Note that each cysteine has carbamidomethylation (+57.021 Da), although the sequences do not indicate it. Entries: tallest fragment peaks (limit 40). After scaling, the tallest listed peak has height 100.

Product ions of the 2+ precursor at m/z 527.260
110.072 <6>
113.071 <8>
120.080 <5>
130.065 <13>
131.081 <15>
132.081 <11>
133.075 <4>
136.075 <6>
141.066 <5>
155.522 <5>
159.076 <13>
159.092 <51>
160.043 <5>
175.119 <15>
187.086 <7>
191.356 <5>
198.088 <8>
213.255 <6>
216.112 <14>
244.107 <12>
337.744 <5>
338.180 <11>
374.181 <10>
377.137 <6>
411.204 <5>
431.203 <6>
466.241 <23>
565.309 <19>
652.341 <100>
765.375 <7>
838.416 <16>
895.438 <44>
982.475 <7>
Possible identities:
#1 ASGWSVQYR: 0.99
PTMs: none | Theoretical neutral mass: 1052.5039 Da | Backbone bonds with an ion: 8 of 8 | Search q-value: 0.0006 | Neutral mass: 1052.505 Da | Residues the ladder does not order: none
Assignments:
- 131.081: a2
- 136.075: Imm-Y
- 141.066: b2-18
- 159.076: b2
- 159.092: Imm-W
- 175.119: y1
- 198.088: b3-18
- 216.112: internal-GW-28
- 244.107: internal-GW
- 338.180: y2
- 411.204: y6-17^2
- 466.241: y3
- 565.309: y4
- 652.341: y5
- 838.416: y6
- 895.438: y7
- 982.475: y8

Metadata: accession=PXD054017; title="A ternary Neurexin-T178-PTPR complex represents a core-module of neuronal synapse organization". The study covers Mus musculus and Rattus norvegicus. Sample conditions: genotype: T178B knockdown (shRNA); treatment: affinity purification with anti-PTPRS; method: Q Exactive HF-X, HCD top25. Proteolysis: trypsin.